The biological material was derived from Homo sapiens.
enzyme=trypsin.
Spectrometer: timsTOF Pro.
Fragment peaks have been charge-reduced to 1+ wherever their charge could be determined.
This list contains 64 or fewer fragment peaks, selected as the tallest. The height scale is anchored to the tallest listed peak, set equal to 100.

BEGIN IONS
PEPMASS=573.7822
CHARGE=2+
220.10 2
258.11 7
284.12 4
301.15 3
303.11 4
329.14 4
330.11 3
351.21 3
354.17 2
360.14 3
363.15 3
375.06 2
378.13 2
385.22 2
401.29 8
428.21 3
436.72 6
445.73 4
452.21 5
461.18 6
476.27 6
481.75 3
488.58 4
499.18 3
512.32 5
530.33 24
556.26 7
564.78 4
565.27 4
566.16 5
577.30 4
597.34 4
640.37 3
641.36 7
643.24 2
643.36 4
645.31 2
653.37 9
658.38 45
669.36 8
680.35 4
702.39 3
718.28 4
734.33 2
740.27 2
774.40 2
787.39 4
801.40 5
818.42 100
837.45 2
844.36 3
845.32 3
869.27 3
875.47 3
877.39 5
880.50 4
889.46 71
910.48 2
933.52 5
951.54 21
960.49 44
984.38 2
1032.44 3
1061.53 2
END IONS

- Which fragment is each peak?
  401.29 y3 +LLR, 530.33 y4 +E, 658.38 y5 +Q, 818.42 y6 +C(cam), 889.46 y7 +A, 960.49 y8 +A, 258.11 b3 +GEA, 329.14 b4 +A, 512.32 y4-H2O, 640.37 y5-H2O, 641.36 y5-NH3, 801.40 y6-NH3, 436.72 y7-NH3++, 564.78 prec-H2O++, 565.27 prec-NH3++, 303.11 int AAC(cam), 360.14 int AC(cam)Q

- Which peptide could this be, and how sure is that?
  GEAAC(cam)QELLR
Match confidence: 99%

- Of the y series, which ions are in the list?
  y3, y4, y5, y6, y7 and y8.

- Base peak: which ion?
  The ion y6 gives the peak at m/z 818.42; it corresponds to the last 6 residues (CQELLR), charge 1+.

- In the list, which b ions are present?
  b3 and b4.